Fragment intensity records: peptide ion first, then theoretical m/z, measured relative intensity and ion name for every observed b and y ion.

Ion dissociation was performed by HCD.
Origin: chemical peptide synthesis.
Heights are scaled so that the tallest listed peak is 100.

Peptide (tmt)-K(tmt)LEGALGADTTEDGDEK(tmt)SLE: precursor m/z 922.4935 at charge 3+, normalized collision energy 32
148.060 4 y1
261.145 3 y2
294.218 7 b1 2+
348.177 1 y3
350.760 7 b2 2+
415.281 29 b3 2+
443.792 16 b4 2+
479.310 59 b5 2+
535.852 48 b6 2+
564.363 57 b7 2+
587.428 11 b1
599.882 31 b8 2+
657.395 100 b9 2+
676.325 1 y10 2+
700.512 4 b2
705.434 17 y4
707.919 23 b10 2+
758.443 10 b11 2+
822.964 10 b12 2+
829.555 7 b3
834.477 20 y5
880.478 16 b13 2+
886.576 5 b4
908.988 1 b14 2+
949.504 5 y6
957.613 11 b5
966.502 5 b15 2+
1006.525 26 y7
1031.023 2 b16 2+
1070.697 7 b6
1121.552 18 y8
1127.719 5 b7
1198.756 3 b8
1250.595 11 y9
1313.783 5 b9
1351.643 7 y10
1414.831 1 b10
1452.690 4 y11
1567.717 2 y12
1695.776 1 y14

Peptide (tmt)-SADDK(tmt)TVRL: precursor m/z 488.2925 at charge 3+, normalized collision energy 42
132.102 8 y1
288.203 8 y2
317.202 14 b1
387.271 5 y3
388.239 15 b2
423.292 27 y5 2+
480.806 21 y6 2+
488.279 100 b5 2+
503.266 58 b3
538.319 7 y7 2+
538.803 46 b6 2+
573.838 8 y8 2+
588.337 31 b7 2+
618.293 49 b4

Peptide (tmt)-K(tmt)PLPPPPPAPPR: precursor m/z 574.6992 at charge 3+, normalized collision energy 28
175.119 5 y1
294.218 21 b1 2+
317.687 5 y6 2+
342.744 2 b2 2+
366.214 16 y7 2+
369.224 2 y3
399.286 100 b3 2+
414.740 14 y8 2+
447.812 43 b4 2+
463.266 49 y9 2+
496.339 10 b5 2+
537.314 7 y5
544.865 2 b6 2+
568.335 1 y11 2+
587.428 11 b1
634.367 16 y6
677.437 5 b9 2+
731.420 17 y7
797.565 17 b3
828.473 15 y8
925.525 17 y9
1135.662 4 y11

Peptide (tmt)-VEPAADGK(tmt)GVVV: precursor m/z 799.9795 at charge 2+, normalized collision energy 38
217.155 1 y2
329.239 62 b1
458.281 100 b2
555.334 4 b3
613.861 14 b8 2+
626.371 10 b4
642.372 29 b9 2+
691.906 51 b10 2+
697.408 8 b5
730.502 4 y5
741.440 29 b11 2+
787.524 49 y6
812.435 42 b6
869.457 3 b7
902.551 8 y7
973.588 6 y8
1044.625 4 y9
1141.678 35 y10
1270.720 12 y11

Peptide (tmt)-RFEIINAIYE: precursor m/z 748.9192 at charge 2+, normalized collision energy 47
148.060 18 y1
311.124 19 y2
386.271 29 b1
444.779 35 b5 2+
501.800 100 b6 2+
533.340 9 b2
537.319 4 b7 2+
662.382 92 b3
775.466 60 b4
888.550 30 b5
1002.593 95 b6
1073.630 12 b7

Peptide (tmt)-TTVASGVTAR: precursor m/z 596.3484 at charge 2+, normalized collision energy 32
175.119 100 y1
246.156 10 y2
331.218 53 b1
347.204 8 y3
432.266 36 b2
446.272 2 y4
503.294 9 y5
531.334 44 b3
590.326 34 y6
602.371 54 b4
661.363 62 y7
689.403 27 b5
746.425 95 b6
760.431 38 y8
845.493 75 b7
861.479 92 y9
946.541 50 b8
1017.578 31 b9

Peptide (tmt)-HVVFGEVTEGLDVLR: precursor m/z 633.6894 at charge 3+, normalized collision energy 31
175.119 7 y1
233.652 5 b2 2+
283.187 12 b3 2+
288.203 5 y2
356.721 10 b4 2+
367.229 17 b1
385.232 24 b5 2+
387.271 15 y3
449.753 86 b6 2+
451.751 3 y8 2+
466.298 35 b2
499.287 15 b7 2+
502.298 17 y4
549.811 12 b8 2+
565.366 61 b3
614.332 2 b9 2+
615.382 13 y5
642.843 3 b10 2+
672.404 81 y6
712.434 20 b4
769.456 16 b5
801.446 50 y7
898.498 68 b6
902.494 100 y8
997.567 15 b7
1001.563 19 y9
1098.615 2 b8
1130.605 5 y10
1187.627 10 y11
1334.695 5 y12

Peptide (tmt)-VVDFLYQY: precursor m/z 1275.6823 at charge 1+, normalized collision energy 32
310.140 1 y2
329.239 27 b1
428.307 17 b2
543.334 99 b3
690.402 100 b4
803.486 81 b5
966.550 40 b6
1094.608 25 b7

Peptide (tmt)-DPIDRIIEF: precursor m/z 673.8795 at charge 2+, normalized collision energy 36
166.086 4 y1
295.129 1 y2
345.197 67 b1
413.735 14 b5 2+
442.250 2 b2
470.277 5 b6 2+
526.819 8 b7 2+
555.334 15 b3
591.340 13 b8 2+
670.361 23 b4
677.398 27 y5
792.425 3 y6
905.509 1 y7
1002.562 100 y8

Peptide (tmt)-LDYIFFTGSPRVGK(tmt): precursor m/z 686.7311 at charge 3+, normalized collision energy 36
343.254 36 b1
376.276 14 y1
393.263 17 y5 2+
433.297 37 y2
436.779 4 y6 2+
458.281 100 b2
465.290 7 y7 2+
515.814 9 y8 2+
532.366 36 y3
589.348 12 y9 2+
621.345 47 b3
662.882 39 y10 2+
719.424 22 y11 2+
734.429 71 b4
763.914 10 b11 2+
785.519 10 y5
800.956 85 y12 2+
858.470 55 y13 2+
872.552 4 y6
881.497 64 b5
929.573 15 y7
1028.565 23 b6
1030.621 20 y8
1129.613 7 b7
1177.689 18 y9
1186.635 9 b8
1273.667 14 b9
1324.757 30 y10

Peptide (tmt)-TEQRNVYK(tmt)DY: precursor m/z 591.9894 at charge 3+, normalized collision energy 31
460.260 50 b2
654.366 25 y3
657.854 100 y8 2+
817.429 50 y4